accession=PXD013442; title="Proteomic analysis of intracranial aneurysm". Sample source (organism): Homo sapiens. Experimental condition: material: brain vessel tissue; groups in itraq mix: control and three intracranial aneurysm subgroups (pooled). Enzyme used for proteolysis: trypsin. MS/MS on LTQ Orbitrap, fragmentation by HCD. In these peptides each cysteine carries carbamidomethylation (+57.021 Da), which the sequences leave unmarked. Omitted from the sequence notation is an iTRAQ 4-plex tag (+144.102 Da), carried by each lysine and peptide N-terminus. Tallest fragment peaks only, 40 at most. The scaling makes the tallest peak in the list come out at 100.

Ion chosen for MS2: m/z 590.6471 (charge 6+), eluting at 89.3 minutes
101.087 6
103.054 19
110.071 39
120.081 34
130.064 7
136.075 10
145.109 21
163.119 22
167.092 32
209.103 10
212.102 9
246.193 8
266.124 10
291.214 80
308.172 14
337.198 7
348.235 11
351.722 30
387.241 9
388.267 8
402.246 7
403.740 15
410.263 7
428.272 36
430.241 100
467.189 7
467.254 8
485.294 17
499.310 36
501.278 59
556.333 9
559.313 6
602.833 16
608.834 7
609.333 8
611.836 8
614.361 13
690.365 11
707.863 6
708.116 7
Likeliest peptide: no peptide assigned
Neutral mass: 3537.839 Da